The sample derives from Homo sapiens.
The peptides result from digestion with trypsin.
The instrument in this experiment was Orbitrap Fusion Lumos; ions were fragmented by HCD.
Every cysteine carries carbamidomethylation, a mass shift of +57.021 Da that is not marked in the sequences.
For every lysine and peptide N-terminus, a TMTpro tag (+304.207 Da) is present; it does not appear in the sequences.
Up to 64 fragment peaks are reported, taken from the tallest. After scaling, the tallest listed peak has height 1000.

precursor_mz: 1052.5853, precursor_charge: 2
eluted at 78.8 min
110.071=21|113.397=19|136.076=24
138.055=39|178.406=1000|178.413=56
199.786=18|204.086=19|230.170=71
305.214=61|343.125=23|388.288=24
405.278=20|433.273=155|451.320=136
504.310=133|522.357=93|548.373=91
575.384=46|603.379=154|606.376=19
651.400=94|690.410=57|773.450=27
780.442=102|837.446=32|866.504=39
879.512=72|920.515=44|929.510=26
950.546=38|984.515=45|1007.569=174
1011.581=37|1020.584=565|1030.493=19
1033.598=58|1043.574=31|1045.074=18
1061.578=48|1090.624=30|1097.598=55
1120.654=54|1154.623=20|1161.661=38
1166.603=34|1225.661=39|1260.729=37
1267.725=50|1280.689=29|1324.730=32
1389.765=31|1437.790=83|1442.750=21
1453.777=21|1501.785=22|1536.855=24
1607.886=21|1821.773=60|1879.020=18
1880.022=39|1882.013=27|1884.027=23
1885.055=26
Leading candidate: QAVSM[Oxidation]FLGAVEEAK
How sure: confident
PTMs: oxidation on M5
Theoretical neutral mass: 2103.1531 Da
Precursor error: +1.4 ppm
Matched intensity: 59%
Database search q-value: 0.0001
Order not shown by the fragments: none
Fragment matches: 451.320 y1 | 522.357 y2 | 651.400 y3 | 780.442 y4 | 879.512 y5 | 950.546 y6 | 1007.569 y7 | 1120.654 y8 | 1267.725 y9 | 1501.785 y11 | 433.273 b1 | 504.310 b2 | 603.379 b3 | 690.410 b4 | 837.446 b5 | 984.515 b6 | 1097.598 b7 | 1154.623 b8 | 1225.661 b9 | 1324.730 b10 | 1453.777 b11 | 1437.790 y11-CH4SO | 1536.855 y12-CH4SO | 1607.886 y13-CH4SO | 773.450 b5-CH4SO | 920.515 b6-CH4SO | 1033.598 b7-CH4SO | 1090.624 b8-CH4SO | 1161.661 b9-CH4SO | 1260.729 b10-CH4SO | 1389.765 b11-CH4SO | 405.278 a1 | 575.384 a3 | 1020.584 prec-CH4SO^2 | 1043.574 prec-H2O^2 | 305.214 cleaved tag